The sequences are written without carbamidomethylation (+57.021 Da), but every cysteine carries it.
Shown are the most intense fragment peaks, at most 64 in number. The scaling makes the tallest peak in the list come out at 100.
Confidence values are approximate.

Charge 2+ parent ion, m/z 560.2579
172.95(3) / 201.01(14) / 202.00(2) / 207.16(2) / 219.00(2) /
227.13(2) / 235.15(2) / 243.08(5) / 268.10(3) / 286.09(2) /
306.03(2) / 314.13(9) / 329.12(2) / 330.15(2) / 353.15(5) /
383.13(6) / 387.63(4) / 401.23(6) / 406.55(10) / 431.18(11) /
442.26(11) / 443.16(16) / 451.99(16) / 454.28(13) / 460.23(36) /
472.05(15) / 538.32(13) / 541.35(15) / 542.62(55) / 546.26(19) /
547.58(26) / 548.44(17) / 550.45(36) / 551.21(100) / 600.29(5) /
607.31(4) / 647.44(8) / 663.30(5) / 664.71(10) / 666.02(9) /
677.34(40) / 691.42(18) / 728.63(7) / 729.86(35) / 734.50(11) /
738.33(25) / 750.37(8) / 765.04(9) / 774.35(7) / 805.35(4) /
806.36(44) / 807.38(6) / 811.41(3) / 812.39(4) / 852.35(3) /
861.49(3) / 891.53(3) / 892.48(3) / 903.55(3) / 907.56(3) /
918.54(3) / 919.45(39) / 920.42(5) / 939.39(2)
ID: AEIEMDYSR(+6) - 99%
Modified residues: a heavy SILAC label on R9
Chemical formula: C40[13C]6H72N12O18S
Monoisotopic mass: 1118.5010 Da
Intensity explained: 43%
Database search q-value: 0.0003
Observed mass: 1118.501 Da
Ions assigned:
172.95(3) (unknown) / 201.01(14) (b2) / 202.00(2) (unknown) / 207.16(2) (unknown) / 219.00(2) (unknown) /
227.13(2) (unknown) / 235.15(2) (unknown) / 243.08(5) (unknown) / 268.10(3) (y2) / 286.09(2) (a3) /
306.03(2) (unknown) / 314.13(9) (b3) / 329.12(2) (unknown) / 330.15(2) (unknown) / 353.15(5) (unknown) /
383.13(6) (unknown) / 387.63(4) (unknown) / 401.23(6) (unknown) / 406.55(10) (unknown) / 431.18(11) (y3) /
442.26(11) (unknown) / 443.16(16) (b4) / 451.99(16) (unknown) / 454.28(13) (unknown) / 460.23(36) (y7++) /
472.05(15) (unknown) / 538.32(13) (unknown) / 541.35(15) (unknown) / 542.62(55) (unknown) / 546.26(19) (y4) /
547.58(26) (unknown) / 548.44(17) (unknown) / 550.45(36) (unknown) / 551.21(100) (precursor-H2O++) / 600.29(5) (unknown) /
607.31(4) (unknown) / 647.44(8) (unknown) / 663.30(5) (unknown) / 664.71(10) (unknown) / 666.02(9) (unknown) /
677.34(40) (y5) / 691.42(18) (unknown) / 728.63(7) (unknown) / 729.86(35) (unknown) / 734.50(11) (unknown) /
738.33(25) (unknown) / 750.37(8) (unknown) / 765.04(9) (unknown) / 774.35(7) (unknown) / 805.35(4) (unknown) /
806.36(44) (y6) / 807.38(6) (y6 13C) / 811.41(3) (unknown) / 812.39(4) (unknown) / 852.35(3) (b7) /
861.49(3) (unknown) / 891.53(3) (unknown) / 892.48(3) (unknown) / 903.55(3) (unknown) / 907.56(3) (unknown) /
918.54(3) (unknown) / 919.45(39) (y7) / 920.42(5) (y7 13C) / 939.39(2) (b8)

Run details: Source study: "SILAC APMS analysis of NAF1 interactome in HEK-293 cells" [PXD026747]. Organism of origin: Homo sapiens. Experimental condition: strain: Flp-In T-REx 293; material: cells; time: 3 h induction. Protease used: trypsin. Note that the instrument was LTQ Orbitrap Elite. Expect fragment mass errors of up to 0.5 m/z.